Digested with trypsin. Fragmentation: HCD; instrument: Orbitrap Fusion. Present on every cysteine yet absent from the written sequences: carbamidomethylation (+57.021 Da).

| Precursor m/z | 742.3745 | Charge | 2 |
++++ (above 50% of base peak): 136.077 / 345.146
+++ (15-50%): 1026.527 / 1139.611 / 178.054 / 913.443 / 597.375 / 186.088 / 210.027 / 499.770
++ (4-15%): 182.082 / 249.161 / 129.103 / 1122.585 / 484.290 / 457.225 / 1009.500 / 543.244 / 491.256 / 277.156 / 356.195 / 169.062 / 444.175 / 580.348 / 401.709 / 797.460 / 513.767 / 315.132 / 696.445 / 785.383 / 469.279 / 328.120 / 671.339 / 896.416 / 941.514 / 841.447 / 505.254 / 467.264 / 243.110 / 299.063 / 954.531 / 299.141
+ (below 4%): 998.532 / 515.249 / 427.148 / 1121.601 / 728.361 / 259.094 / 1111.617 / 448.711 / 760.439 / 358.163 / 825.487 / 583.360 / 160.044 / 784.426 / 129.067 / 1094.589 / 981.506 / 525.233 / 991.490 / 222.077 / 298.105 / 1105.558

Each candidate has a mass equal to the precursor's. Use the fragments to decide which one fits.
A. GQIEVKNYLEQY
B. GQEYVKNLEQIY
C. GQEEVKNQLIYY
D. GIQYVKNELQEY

Pick C, GQEEVKNQLIYY. Matches (b and y ions) = 2 for A, 3 for B, 14 for C and 1 for D.

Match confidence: 99%
Assignments: 136.077 -> Y immonium, 169.062 -> b2-NH3, 182.082 -> y1, 186.088 -> b2, 243.110 -> int. NQ, 249.161 -> int. IY-CO, 259.094 -> int. EE, 277.156 -> int. IY, 298.105 -> b3-NH3, 315.132 -> b3, 345.146 -> y2, 356.195 -> int. NQL, 358.163 -> int. EEV, 427.148 -> b4-NH3, 444.175 -> b4, 448.711 -> b8-NH3++, 457.225 -> b8++, 469.279 -> int. NQLI, 484.290 -> int. KNQL, 505.254 -> b9-NH3++, 513.767 -> b9++, 515.249 -> a5, 525.233 -> b5-H2O, 543.244 -> b5, 671.339 -> b6, 785.383 -> b7, 896.416 -> b8-NH3, 913.443 -> b8, 941.514 -> y7, 998.532 -> a9, 1009.500 -> b9-NH3, 1026.527 -> b9, 1111.617 -> a10, 1121.601 -> b10-H2O, 1122.585 -> b10-NH3, 1139.611 -> b10